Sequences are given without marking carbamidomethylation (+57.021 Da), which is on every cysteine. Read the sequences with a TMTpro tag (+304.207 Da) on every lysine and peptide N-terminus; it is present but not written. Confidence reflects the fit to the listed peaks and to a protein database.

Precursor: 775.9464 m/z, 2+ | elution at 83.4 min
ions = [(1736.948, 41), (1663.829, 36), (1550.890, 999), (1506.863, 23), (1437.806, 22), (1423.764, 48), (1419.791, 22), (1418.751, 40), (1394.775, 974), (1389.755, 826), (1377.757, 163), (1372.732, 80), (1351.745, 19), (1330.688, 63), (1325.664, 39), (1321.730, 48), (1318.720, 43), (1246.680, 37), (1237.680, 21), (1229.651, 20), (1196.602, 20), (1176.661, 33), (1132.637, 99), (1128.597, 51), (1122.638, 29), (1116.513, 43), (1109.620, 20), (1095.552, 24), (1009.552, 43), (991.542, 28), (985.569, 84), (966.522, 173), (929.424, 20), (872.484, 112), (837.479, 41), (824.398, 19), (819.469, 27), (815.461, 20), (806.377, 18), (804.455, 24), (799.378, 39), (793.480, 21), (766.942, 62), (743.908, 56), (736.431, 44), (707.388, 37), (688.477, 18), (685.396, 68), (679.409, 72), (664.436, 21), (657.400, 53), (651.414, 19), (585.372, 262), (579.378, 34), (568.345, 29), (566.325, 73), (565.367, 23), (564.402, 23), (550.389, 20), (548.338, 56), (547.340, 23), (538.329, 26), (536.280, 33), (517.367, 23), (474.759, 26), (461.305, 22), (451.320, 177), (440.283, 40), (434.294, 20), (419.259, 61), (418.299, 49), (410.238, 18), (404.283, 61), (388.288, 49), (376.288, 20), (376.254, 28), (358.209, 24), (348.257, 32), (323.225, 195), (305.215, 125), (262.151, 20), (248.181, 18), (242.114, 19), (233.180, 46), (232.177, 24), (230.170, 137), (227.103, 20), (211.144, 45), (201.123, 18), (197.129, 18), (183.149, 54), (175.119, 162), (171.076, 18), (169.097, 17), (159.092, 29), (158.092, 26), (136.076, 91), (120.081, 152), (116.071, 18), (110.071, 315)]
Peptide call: NFLGTEPIISR - very high, 99%
Modifications: only the fixed ones | Calculated monoisotopic mass: 1549.8789 Da | Mass error: -0.4 ppm | Explained intensity: 35% | Bond coverage: 9 of 10 | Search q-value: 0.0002 | Observed mass: 1549.878 Da
Annotated peaks: {"imm(F)": 120.081, "y1-NH3": 158.092, "y1": 175.119, "y2": 262.151, "cleaved tag": 305.215, "y3-NH3": 358.209, "b1": 419.259, "a2": 538.329, "b2": 566.325, "y5-NH3": 568.345, "y5": 585.372, "a3": 651.414, "b3": 679.409, "b4": 736.431, "prec-H2O++": 766.942, "y7": 815.461, "b5-H2O": 819.469, "b5": 837.479, "y8": 872.484, "b6": 966.522, "y9": 985.569, "y10": 1132.637, "b8": 1176.661, "prec": 1550.890}

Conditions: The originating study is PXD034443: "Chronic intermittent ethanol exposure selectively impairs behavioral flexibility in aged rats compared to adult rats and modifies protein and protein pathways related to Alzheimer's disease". The biological material was derived from Rattus norvegicus. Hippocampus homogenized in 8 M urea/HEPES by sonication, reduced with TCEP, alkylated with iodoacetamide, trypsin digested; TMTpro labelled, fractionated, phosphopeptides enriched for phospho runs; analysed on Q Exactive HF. The sample: material: hippocampus; time: young adult (8 weeks old at start); tmt mix: ethanol gavage and water gavage rats; fraction: 8. Protease: trypsin. Spectra from Q Exactive HF.